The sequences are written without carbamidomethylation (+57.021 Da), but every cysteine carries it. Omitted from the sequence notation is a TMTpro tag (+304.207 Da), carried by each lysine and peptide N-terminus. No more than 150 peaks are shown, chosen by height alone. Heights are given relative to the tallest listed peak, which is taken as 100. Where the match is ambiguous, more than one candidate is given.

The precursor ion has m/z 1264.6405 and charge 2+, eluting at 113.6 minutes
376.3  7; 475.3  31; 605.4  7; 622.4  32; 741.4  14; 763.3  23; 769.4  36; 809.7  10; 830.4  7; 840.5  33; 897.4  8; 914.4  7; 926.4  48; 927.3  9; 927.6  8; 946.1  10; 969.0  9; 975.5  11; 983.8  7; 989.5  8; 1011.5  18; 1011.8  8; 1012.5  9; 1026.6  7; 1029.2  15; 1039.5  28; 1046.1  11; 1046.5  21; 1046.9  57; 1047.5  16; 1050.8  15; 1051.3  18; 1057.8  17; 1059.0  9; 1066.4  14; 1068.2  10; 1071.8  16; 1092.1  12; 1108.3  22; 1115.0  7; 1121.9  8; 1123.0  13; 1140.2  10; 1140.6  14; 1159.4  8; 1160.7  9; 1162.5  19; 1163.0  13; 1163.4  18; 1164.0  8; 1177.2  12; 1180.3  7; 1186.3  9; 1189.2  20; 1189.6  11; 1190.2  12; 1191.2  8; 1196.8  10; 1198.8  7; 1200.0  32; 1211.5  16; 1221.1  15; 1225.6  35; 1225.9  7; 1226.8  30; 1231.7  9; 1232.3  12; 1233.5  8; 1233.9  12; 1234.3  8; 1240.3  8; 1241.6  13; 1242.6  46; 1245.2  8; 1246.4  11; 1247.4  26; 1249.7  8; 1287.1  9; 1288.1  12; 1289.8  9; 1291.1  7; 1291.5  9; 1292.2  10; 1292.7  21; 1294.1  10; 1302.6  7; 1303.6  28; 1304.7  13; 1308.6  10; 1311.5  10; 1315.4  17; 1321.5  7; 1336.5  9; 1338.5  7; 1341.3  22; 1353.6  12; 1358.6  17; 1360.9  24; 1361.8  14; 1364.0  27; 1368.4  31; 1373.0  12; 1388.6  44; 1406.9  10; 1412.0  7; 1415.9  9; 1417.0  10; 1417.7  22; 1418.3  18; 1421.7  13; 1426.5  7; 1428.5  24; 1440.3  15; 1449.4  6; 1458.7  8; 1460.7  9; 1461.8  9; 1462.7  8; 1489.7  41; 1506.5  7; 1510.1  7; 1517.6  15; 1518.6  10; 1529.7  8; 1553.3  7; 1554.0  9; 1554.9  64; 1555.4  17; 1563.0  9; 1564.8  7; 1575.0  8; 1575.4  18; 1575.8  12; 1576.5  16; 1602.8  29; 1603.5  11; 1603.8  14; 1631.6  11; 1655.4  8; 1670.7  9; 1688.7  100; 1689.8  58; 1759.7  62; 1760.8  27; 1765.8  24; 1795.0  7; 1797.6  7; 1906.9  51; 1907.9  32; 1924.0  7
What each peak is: [(376.3, "b1"), (475.3, "b2"), (605.4, "y5"), (622.4, "b3"), (741.4, "a4"), (763.3, "y7"), (769.4, "b4"), (840.5, "b5"), (897.4, "b6"), (926.4, "y8"), (927.3, "y8 M+1"), (1011.5, "b7"), (1039.5, "y9"), (1140.6, "b8"), (1225.6, "y10"), (1303.6, "b9"), (1304.7, "b9 M+1"), (1388.6, "y11"), (1489.7, "b10"), (1517.6, "y12"), (1518.6, "y12 M+1"), (1602.8, "b11"), (1631.6, "y13"), (1688.7, "y14"), (1689.8, "y14 M+1"), (1759.7, "y15"), (1760.8, "y15 M+1"), (1765.8, "b12"), (1906.9, "y16"), (1907.9, "y16 M+1"), (1924.0, "b14")]
Assignment: AVFFAGNEYWIYSASTLER, 0.99
PTMs: only the fixed ones
Molecular formula: C113[13C]7H171N25[15N]2O33
Calculated mass: 2527.2708 Da
Intensity explained: 36%
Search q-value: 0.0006
Measured neutral mass: 2527.266 Da
Order taken from the database: S13-A14, S15-R19

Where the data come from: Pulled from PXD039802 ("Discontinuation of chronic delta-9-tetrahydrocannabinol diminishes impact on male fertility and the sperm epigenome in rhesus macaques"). Sample origin: Macaca mulatta. Sample details: run type: fraction series; material: seminal fluid; mixed conditions: pre-THC, moderate THC, heavy THC and post-discontinuation samples plus pooled reference. The proteins were cleaved with trypsin. MS/MS acquired on Orbitrap Fusion. MS2 resolution: low (0.5 m/z tolerance).